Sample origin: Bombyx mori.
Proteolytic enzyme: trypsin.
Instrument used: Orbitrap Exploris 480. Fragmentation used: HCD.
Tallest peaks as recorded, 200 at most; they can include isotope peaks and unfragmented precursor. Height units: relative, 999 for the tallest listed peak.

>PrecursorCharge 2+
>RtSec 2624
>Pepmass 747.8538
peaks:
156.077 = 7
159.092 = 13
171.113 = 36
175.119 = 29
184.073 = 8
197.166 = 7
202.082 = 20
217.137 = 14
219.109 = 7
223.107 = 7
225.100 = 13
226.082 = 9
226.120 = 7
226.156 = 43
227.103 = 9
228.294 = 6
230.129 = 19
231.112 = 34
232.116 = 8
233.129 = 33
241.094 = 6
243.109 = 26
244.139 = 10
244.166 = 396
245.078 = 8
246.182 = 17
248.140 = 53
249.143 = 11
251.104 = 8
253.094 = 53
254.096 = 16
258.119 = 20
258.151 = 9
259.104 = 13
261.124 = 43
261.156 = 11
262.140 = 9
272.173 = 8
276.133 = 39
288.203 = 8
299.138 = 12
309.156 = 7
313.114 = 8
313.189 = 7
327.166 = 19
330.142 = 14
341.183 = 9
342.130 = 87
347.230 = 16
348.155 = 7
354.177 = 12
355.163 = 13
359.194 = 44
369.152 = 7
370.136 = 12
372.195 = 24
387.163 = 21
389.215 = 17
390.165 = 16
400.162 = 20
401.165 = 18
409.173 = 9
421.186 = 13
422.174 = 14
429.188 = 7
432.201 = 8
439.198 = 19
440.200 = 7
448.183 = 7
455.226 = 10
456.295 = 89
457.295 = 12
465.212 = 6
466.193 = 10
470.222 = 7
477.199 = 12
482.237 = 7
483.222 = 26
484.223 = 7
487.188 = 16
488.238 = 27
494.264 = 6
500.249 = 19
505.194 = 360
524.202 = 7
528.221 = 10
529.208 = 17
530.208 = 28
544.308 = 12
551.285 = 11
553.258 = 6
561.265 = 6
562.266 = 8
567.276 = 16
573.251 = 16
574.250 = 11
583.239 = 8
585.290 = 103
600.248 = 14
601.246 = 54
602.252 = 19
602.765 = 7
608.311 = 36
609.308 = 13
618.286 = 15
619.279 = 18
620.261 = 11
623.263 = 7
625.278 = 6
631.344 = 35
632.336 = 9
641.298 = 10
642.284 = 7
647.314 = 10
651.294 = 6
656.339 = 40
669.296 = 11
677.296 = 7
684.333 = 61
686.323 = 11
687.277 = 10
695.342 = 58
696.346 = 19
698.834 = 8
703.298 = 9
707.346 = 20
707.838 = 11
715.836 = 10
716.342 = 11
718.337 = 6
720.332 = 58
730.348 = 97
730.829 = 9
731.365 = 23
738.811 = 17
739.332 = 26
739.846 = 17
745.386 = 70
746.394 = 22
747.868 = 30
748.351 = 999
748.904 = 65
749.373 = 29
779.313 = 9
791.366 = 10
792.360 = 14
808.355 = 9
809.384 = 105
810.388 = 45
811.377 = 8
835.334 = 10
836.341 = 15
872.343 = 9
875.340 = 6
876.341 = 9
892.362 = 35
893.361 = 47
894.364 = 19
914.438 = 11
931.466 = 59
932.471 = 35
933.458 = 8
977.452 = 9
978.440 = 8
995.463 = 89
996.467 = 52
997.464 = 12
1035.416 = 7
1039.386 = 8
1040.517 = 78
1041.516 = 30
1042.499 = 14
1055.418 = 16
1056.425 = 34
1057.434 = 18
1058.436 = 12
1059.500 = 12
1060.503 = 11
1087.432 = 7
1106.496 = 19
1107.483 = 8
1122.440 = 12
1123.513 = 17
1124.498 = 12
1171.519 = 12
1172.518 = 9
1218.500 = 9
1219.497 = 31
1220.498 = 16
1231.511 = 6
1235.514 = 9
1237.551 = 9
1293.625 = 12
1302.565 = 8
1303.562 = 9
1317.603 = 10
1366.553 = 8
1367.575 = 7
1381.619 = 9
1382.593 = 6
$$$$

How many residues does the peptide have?
The peptide has 14 residues.

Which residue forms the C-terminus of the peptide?
K (lysine).

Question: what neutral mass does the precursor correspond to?
1493.693 Da, the result of (m/z minus 1.00728) times 2.

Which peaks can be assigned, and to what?
809.384 -> y8, 995.463 -> y9, 745.386 -> y8-64, 931.466 -> y9-64, 695.342 -> y7, 996.467 -> y9 isotope, 810.388 -> y8 isotope, 608.311 -> y6, 171.113 -> b2, 932.471 -> y9-64 isotope, 631.344 -> y7-64, 483.222 -> b5-17, 739.332 -> precursor-17^2+, 372.195 -> b4, 746.394 -> y8-64 isotope, 500.249 -> b5, 696.346 -> y7 isotope, 1106.496 -> y10-17, 619.279 -> y11^2+, 246.182 -> y2, 1123.513 -> y10, 347.230 -> y3, 792.360 -> y8-17, 159.092 -> imm W, 355.163 -> b4-17, 544.308 -> y6-64, 354.177 -> b4-18, 997.464 -> y9 2nd isotope, 551.285 -> y5, 669.296 -> b6-17, 686.323 -> b6, 791.366 -> y8-18, 977.452 -> y9-18, 1381.619 -> y13, 258.151 -> b3, 1237.551 -> y11, 562.266 -> y10^2+, 978.440 -> y9-17, 482.237 -> b5-18, 484.223 -> b5-17 isotope, 553.258 -> y10-18^2+, 494.264 -> y4, 1231.511 -> b12-18

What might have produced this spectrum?
IGSNQWNSGGM[Oxidation]TVK (prob. 99%)

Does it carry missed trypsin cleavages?
It has none.